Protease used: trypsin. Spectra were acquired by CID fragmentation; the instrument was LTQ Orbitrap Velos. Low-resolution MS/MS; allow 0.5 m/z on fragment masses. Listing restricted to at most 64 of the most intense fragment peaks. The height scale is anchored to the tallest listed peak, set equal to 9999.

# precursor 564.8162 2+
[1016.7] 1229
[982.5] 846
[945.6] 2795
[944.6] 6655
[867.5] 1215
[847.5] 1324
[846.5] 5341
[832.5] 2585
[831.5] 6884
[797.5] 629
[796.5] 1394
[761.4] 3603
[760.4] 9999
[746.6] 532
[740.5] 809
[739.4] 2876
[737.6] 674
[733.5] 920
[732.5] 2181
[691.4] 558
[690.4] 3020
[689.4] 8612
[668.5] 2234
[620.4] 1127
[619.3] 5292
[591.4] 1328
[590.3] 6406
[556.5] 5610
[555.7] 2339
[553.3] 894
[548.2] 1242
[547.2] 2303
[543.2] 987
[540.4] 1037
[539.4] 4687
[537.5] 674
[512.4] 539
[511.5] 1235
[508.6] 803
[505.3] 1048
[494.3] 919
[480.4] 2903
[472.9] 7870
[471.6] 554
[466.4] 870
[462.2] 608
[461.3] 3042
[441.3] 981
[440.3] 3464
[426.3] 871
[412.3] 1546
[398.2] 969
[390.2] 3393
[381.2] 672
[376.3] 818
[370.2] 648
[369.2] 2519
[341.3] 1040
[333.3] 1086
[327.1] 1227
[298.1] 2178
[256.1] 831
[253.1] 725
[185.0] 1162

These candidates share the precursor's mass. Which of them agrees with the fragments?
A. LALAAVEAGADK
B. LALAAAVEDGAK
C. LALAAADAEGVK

Best fit: A
b and y ions matched in the spectrum: 21 for A, 15 for B and 13 for C.

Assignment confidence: almost certain, 99%
Fragment ions: y8 = 760.4 | y7 = 689.4 | y10++ = 472.9 | y9 = 831.5 | y10 = 944.6 | y6 = 590.3 | b6 = 539.4 | y8 iso1 = 761.4 | b5 = 440.3 | y4 = 390.2 | y5 = 461.3 | y7 iso1 = 690.4 | b8 = 739.4 | y10 iso1 = 945.6 | y9 iso1 = 832.5 | b4 = 369.2 | precursor-H2O++ = 555.7 | b7 = 668.5 | b3 = 298.1 | a5 = 412.3 | b9 = 796.5 | y6 iso1 = 591.4 | b10 = 867.5 | b2 = 185.0 | y3 = 333.3 | a4 = 341.3 | b6 iso1 = 540.4 | b5 iso1 = 441.3 | b11 = 982.5 | b8 iso1 = 740.5 | y8++ = 381.2 | b4 iso1 = 370.2 | b9 iso1 = 797.5 | y5 iso1 = 462.2